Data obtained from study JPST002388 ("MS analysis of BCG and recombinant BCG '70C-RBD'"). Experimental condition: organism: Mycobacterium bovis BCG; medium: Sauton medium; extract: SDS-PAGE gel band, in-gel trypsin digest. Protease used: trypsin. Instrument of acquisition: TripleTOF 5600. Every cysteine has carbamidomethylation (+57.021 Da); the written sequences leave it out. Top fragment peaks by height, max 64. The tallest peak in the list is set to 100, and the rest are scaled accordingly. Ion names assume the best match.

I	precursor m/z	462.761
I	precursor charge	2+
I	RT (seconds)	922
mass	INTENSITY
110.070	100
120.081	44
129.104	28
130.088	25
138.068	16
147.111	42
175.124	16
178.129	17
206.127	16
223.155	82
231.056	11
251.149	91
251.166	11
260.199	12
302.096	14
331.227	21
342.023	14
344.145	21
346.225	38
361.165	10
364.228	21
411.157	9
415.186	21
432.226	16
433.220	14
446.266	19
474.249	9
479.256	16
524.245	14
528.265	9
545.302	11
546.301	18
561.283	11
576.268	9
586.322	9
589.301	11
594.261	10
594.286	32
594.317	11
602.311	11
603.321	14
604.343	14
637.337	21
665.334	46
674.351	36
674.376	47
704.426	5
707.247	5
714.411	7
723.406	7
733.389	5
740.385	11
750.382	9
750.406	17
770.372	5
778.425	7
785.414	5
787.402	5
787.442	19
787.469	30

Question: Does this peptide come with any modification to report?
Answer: No modifications to list.

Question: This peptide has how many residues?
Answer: It contains 8 residues.

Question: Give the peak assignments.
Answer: 147.111 [y1 +K], 260.199 [y2 +L], 446.266 [y4 +DA], 561.283 [y5 +D], 674.376 [y6 +I], 787.469 [y7 +L], 251.149 [b2 +HL], 364.228 [b3 +I], 479.256 [b4 +D], 594.286 [b5 +D], 665.334 [b6 +A], 778.425 [b7 +L], 129.104 [y1-H2O], 130.088 [y1-NH3], 346.225 [b3-H2O], 576.268 [b5-H2O], 223.155 [a2], 302.096 [internal DDA], 344.145 [internal IDD], 415.186 [internal IDDA], 110.070 [immonium H]

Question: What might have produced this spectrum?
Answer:
* HLIDDALK (prob. 99%)

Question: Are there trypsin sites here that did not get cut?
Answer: No missed sites.

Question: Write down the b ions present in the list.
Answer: b2, b3, b4, b5, b6 and b7.

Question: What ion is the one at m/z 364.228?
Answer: Peak m/z 364.228 -> b3: the first 3 residues (HLI), charge 1+.

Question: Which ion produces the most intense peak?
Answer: Assignment for m/z 110.070: immonium H, i.e. the immonium ion of histidine.